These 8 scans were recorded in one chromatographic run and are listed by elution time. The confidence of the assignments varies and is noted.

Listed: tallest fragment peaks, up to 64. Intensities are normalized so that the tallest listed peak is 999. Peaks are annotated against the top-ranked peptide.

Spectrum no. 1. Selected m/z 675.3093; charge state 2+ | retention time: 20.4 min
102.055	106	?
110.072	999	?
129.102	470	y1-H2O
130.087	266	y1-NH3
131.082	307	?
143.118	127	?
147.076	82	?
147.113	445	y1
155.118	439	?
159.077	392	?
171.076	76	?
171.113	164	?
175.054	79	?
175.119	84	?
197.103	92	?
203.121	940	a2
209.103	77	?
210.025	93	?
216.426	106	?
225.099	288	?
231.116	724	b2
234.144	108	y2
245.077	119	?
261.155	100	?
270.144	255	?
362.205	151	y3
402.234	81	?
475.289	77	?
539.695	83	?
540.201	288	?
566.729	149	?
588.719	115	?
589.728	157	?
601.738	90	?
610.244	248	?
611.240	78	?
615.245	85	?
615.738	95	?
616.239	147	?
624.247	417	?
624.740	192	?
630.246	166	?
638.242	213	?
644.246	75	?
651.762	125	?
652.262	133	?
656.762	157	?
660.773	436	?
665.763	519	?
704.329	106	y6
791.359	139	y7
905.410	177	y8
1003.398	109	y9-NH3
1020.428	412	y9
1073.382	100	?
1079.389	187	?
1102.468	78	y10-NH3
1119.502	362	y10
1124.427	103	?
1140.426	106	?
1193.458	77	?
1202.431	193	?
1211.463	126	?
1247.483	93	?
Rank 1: VMVDNSNNNQSK
Confidence: confident, 99%
Calculated monoisotopic mass: 1348.6041 Da
Precursor error: -0.1 ppm
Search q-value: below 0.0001
Protein match: Polyadenylate-binding protein (PABP, D8LTD5)
Species: Ectocarpus siliculosus

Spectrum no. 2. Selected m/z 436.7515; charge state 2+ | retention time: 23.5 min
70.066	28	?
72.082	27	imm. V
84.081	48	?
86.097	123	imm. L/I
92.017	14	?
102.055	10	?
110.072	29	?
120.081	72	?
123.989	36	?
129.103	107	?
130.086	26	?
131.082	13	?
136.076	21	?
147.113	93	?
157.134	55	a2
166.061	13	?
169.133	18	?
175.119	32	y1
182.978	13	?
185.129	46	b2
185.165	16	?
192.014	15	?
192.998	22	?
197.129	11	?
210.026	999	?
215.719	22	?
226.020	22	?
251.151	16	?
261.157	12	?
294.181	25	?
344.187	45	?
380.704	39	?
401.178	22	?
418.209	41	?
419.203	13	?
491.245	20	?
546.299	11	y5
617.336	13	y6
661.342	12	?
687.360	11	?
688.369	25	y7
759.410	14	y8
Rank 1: IAAANGVTR
Confidence: confident, 99%
Calculated monoisotopic mass: 871.4876 Da
Precursor error: +1.0 ppm
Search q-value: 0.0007
Protein match: Uncharacterized protein (Esi_0430_0005, D8LN90)
Species: Ectocarpus siliculosus

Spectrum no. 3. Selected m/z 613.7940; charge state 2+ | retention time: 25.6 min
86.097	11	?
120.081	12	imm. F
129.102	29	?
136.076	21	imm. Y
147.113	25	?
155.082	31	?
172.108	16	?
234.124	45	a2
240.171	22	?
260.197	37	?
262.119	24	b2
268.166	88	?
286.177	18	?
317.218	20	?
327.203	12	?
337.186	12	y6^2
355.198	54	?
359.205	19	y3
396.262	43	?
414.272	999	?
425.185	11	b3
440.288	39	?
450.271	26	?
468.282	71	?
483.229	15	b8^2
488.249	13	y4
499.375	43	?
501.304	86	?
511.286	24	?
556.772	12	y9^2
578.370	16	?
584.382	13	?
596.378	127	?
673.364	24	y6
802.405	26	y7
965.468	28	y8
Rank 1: NFYEGKEPSR
Confidence: fairly confident, 90%
Calculated monoisotopic mass: 1225.5728 Da
Precursor error: +0.6 ppm
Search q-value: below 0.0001
Protein match: Molecular chaperones GRP78/BiP/KAR2, HSP70 superfamily (HSP, D7FQC8)
Species: Ectocarpus siliculosus

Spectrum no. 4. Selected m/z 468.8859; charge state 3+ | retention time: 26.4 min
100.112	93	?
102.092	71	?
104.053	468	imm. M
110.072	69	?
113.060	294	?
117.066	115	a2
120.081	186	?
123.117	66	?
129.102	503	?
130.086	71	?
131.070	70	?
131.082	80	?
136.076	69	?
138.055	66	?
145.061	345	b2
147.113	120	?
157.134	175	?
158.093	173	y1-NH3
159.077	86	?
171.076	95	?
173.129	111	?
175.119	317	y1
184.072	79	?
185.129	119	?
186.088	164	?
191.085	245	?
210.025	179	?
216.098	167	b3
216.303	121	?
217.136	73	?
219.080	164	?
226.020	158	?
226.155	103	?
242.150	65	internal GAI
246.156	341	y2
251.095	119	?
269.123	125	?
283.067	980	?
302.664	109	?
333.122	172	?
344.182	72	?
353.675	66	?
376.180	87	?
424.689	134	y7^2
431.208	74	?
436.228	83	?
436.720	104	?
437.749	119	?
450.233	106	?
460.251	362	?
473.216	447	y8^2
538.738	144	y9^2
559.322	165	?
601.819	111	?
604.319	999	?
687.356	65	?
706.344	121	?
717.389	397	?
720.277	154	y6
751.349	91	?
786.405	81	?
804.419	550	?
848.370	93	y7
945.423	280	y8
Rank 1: SGAIMPKEDDDAR
Confidence: confident, 99%
Calculated monoisotopic mass: 1403.6351 Da
Precursor error: +0.6 ppm
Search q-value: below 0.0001
Protein match: Mercuric reductase A (Esi_0098_0083, D7G9I3)
Species: Ectocarpus siliculosus
Looks chimeric with: NAM[+15.9949]PAFGGR/2 at m/z 468.72, with b2 186.088, b3 333.122, y4 436.228, y6 604.319, y7 751.349

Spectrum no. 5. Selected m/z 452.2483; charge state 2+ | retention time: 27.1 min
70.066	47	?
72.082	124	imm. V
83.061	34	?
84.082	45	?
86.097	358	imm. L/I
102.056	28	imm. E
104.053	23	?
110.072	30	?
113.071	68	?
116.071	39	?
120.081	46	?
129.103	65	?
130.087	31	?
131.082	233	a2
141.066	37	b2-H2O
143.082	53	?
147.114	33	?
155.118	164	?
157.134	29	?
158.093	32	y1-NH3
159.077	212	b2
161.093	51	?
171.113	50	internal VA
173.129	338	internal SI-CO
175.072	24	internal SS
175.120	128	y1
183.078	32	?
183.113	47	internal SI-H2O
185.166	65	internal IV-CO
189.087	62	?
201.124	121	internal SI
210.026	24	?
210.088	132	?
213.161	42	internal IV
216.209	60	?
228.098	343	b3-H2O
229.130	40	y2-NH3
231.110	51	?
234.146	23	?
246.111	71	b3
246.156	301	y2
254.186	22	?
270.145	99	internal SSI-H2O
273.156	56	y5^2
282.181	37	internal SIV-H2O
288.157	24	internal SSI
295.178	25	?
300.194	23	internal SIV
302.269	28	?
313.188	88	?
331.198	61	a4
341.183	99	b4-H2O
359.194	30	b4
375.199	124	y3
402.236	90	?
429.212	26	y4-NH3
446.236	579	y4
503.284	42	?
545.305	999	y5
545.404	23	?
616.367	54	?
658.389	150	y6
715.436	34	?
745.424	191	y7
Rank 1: ASSIVAEAR
Confidence: confident, 99%
Calculated monoisotopic mass: 902.4821 Da
Precursor error: -0.1 ppm
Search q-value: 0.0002
Protein match: V-type proton ATPase subunit G (Esi_0136_0046, D7FJS2)
Species: Ectocarpus siliculosus

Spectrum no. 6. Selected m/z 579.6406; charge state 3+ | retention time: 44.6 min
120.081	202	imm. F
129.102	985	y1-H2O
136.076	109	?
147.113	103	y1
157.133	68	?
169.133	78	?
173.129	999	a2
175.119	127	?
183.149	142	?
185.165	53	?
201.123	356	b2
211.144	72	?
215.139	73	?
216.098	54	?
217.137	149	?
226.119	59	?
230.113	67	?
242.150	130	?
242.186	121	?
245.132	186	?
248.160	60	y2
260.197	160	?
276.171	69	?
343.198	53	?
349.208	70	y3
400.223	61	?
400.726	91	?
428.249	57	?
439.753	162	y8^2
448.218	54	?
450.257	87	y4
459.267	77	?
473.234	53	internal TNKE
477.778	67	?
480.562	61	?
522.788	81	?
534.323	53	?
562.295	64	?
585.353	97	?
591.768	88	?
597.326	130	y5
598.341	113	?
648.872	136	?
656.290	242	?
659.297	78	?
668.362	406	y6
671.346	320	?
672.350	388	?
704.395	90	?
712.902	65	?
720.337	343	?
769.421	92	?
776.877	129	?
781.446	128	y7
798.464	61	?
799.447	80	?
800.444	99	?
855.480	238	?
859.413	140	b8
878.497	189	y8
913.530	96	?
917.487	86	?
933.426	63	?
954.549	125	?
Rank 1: SLTNKEGEPLAFTTTK
Confidence: confident, 99%
Calculated monoisotopic mass: 1735.8992 Da
Precursor error: +0.4 ppm
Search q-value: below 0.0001
Protein match: NAD(P)-binding domain-containing protein (Esi_0012_0056, D8LDG8)
Species: Ectocarpus siliculosus

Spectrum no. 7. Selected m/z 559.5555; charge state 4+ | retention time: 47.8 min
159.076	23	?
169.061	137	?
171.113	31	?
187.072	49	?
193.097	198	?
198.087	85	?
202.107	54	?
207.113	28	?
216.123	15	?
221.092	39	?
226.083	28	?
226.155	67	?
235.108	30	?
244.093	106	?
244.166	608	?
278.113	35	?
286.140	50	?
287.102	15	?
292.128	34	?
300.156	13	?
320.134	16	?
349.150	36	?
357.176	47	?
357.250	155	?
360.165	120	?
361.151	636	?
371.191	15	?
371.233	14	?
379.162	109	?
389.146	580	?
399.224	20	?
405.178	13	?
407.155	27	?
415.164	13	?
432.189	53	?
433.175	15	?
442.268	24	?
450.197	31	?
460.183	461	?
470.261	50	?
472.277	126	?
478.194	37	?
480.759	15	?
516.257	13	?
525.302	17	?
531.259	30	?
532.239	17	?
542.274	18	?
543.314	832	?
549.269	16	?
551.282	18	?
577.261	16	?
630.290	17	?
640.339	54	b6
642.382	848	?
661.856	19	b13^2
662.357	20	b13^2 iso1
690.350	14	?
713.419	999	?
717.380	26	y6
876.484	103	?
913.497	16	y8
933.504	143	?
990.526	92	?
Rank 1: RPLGTDPVSGKVDPVLEQEAK
Confidence: tentative, 60%
Looks chimeric with: EGGYAVADLPK/2 at m/z 560.29, with b2 187.072, b3 244.093, y2 244.166, y3 357.250, b4 407.155, y4 472.277, b5 478.194, y5 543.314, b6 577.261, y6 642.382, y7 713.419, y8 876.484, y9 933.504, y10 990.526

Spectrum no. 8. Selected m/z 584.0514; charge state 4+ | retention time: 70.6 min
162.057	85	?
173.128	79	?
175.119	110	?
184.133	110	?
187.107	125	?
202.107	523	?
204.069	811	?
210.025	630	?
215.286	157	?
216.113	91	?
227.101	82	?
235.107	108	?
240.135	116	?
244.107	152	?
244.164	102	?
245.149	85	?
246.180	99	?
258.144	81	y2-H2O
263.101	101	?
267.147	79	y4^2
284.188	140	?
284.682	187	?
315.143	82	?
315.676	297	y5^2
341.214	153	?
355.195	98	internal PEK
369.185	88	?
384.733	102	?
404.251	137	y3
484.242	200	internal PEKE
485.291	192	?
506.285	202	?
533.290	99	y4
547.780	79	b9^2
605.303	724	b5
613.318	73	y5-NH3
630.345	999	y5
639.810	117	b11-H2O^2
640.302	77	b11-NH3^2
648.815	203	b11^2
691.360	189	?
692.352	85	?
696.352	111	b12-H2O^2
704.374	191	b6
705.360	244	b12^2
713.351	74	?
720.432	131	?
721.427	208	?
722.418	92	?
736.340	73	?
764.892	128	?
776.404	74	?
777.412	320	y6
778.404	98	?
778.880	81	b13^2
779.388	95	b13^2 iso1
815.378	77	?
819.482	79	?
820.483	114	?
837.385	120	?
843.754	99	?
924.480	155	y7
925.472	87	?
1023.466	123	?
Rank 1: YRLGDVKDFDSLFFPEKEK
Confidence: confident, 99%
Calculated monoisotopic mass: 2332.1739 Da
Precursor error: +1.1 ppm
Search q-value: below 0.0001
Protein match: Bcs1 aaa-type ATPase, putative (Esi_0002_0193, D7FQ69)
Species: Ectocarpus siliculosus

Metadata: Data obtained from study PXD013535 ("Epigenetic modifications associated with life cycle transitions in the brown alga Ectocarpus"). The sample comes from Ectocarpus siliculosus. The sample: strain: Ec32; material: histones from isolated nuclei; extract: acid-extracted histones, SDS-PAGE gel band, protease digest. The enzyme used for digestion was trypsin. Instrument used: Q Exactive HF-X. Fragmentation used: HCD.